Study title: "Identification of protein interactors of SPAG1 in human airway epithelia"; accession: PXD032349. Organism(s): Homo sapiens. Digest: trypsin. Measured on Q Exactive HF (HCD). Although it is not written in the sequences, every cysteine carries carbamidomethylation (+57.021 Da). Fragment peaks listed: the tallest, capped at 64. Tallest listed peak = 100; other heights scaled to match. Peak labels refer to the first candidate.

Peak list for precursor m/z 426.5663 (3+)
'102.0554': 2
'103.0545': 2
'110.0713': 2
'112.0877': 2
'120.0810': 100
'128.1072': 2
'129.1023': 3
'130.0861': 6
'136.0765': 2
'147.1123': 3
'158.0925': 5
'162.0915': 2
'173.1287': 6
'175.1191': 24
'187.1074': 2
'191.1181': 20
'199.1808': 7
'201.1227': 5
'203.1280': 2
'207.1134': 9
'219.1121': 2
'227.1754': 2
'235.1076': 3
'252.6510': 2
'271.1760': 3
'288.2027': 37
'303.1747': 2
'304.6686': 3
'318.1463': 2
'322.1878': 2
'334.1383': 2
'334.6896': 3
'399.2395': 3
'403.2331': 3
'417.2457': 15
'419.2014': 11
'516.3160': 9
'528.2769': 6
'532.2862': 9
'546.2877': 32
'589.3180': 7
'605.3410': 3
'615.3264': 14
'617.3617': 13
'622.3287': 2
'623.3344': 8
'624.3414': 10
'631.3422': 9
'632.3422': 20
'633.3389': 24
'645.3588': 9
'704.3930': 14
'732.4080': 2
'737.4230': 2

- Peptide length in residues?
  Residues: 10.

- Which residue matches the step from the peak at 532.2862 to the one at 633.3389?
  That is a gap of 101.0527, so it matches threonine (T) (residue mass 101.0477).

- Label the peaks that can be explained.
  175.1191 y1; 288.2027 y2; 417.2457 y3; 546.2877 y4; 645.3588 y5; 419.2014 b3; 532.2862 b4; 633.3389 b5; 732.4080 b6; 158.0925 y1-NH3; 271.1760 y2-NH3; 399.2395 y3-H2O; 528.2769 y4-H2O; 615.3264 b5-H2O; 605.3410 a5; 173.1287 internal TV-CO; 201.1227 internal TV; 102.0554 E immonium; 112.0877 R-NH3 immonium; 120.0810 F immonium

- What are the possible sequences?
  FRDLTVEELR
Reliability: 99%
Close rivals: -